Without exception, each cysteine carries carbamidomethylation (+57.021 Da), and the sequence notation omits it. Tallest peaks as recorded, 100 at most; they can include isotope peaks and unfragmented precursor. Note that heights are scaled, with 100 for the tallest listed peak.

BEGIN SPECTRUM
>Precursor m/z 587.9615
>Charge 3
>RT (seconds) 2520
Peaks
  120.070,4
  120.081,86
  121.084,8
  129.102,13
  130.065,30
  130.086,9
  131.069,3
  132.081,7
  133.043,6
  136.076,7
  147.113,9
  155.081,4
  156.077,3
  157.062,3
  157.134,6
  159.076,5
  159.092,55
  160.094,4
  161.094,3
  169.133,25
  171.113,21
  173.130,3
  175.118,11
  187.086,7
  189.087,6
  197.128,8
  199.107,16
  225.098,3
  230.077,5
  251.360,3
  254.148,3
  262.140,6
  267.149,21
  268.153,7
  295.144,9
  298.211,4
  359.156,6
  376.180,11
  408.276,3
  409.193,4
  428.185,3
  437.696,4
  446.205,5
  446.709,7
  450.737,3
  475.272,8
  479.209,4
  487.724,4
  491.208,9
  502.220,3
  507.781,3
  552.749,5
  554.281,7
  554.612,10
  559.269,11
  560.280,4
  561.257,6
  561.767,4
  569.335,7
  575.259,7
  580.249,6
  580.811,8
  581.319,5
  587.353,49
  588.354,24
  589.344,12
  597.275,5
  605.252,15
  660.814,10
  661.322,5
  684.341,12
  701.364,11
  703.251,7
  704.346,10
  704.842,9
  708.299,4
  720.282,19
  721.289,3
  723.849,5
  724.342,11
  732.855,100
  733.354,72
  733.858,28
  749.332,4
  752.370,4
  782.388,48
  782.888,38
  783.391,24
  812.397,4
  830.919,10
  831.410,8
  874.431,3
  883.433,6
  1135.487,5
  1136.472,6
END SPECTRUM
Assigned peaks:
120.081	immonium F
121.084	immonium F+i
133.043	immonium C(cam)
169.133	int. PV-CO
171.113	a(2)
175.118	y(1)
197.128	int. PV
199.107	b(2)
254.148	int. PVG
450.737	y(8)^2
475.272	y(4)
554.281	y(15)^3
554.612	y(15)^3+i
580.811	y(10)^2
660.814	y(11)^2
661.322	y(11)^2+i
684.341	y(6)-NH3
701.364	y(6)
704.346	y(12)^2
704.842	y(12)^2+i
723.849	y(13)-H2O^2
724.342	y(13)-NH3^2
732.855	y(13)^2
733.354	y(13)^2+i
733.858	y(13)^2+2i
749.332	b(7)
782.388	y(14)^2
782.888	y(14)^2+i
783.391	y(14)^2+2i
812.397	y(7)-NH3
830.919	y(15)^2
883.433	y(8)-NH3
Best hit: TPVGSCFLAQPESGRR
Confidence in the match: 99%
Mods: only the fixed ones | Chemical formula: C74H120N24O24S | Precursor error: -0.1 ppm | Backbone bonds with an ion: 11 of 15 | Measured neutral mass: 1760.863 Da

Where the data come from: The analysed material came from Homo sapiens. Conditioned media (48 h supplement-free culture or L-PRF), 3 kDa ultrafiltration, BCA assay, 10 µg protein trypsin digested; 0.5 µg peptides on Ultimate 3000 nano-LC with Orbitrap Exploris 480, label-free quantitation. Conditions of this sample: material: L-PRF conditioned medium; extract: conditioned medium, 3 kDa ultrafiltration. Proteins were subjected to digestion with trypsin. Fragmentation type: HCD.